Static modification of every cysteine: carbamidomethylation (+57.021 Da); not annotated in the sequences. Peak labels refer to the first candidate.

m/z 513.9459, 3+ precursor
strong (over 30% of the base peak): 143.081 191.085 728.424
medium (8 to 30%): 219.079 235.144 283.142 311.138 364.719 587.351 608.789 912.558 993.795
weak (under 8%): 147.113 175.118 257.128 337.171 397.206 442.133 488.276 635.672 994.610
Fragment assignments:
- 147.113: y1 +K
- 728.424: y7
- 364.719: y7++
- 912.558: y9 +AL
- 219.079: b2 +SM
- 191.085: a2
- 283.142: int. YF-CO
- 311.138: int. YF
- 397.206: int. PAID
Assignment: SMVYFALPAIDGKK - very likely, 90%
Elemental formula: C72H114N16O19S | Theoretical neutral mass: 1538.8167 Da | Intensity explained: 60% | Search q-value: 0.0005 | Protein's organism: Caenorhabditis elegans | Residues the ladder does not order: S1-M2, V3-F5, A6-L7, P8-K13

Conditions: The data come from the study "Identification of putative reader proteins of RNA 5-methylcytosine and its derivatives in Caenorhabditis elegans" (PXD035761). The sample was prepared from Caenorhabditis elegans. enzyme=trypsin. The instrument in this experiment was Q Exactive. Processing: isotope clusters collapsed and converted to charge 1; other peaks left as measured.